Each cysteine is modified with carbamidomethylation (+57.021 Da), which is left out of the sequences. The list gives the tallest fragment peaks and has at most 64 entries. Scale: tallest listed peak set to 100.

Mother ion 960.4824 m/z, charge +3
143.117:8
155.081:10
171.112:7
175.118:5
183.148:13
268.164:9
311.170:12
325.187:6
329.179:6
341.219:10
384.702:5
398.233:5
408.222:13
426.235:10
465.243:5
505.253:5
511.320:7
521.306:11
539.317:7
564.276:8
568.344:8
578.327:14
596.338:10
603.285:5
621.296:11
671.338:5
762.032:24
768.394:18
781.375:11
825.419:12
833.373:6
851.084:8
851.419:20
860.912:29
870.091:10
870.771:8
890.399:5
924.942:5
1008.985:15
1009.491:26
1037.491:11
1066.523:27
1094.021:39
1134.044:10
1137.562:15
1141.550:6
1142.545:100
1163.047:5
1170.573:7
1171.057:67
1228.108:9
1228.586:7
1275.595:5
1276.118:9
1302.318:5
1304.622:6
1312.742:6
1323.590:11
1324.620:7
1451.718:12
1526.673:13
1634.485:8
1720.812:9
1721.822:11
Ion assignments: a2 (143.117), int(GP) (155.081), b2 (171.112), y1 (175.118), int(GPI) (268.164), b4-H2O (311.170), int(GPIG) (325.187), b4 (329.179), y8(2+) (384.702), b5-H2O (408.222), b5 (426.235), y11(2+) (505.253), a6 (511.320), b6-H2O (521.306), b6 (539.317), a7 (568.344), b7-H2O (578.327), b7 (596.338), y7 (671.338), y8 (768.394), y9 (825.419), y19(2+) (860.912), y30(3+) (870.091), y21(2+) (924.942), y23(2+) (1008.985), y11 (1009.491), y24(2+) (1037.491), y12 (1066.523), y25(2+) (1094.021), y26-NH3(2+) (1134.044), y13 (1137.562), y26(2+) (1142.545), y27(2+) (1171.057), y29(2+) (1276.118), y30(2+) (1304.622), y16 (1451.718), y19 (1720.812), y19 iso1 (1721.822)
Proposed peptides:
1) GLTGPIGPP(+15.99)GPAGAPGDKGEAGPSGPP(+15.99)GPTGAR	leaning, 70%
2) something else	doubtful, 30%
Neutral mass: 2878.425 Da

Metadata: The protease here was trypsin. Acquisition was done on LTQ Orbitrap Velos.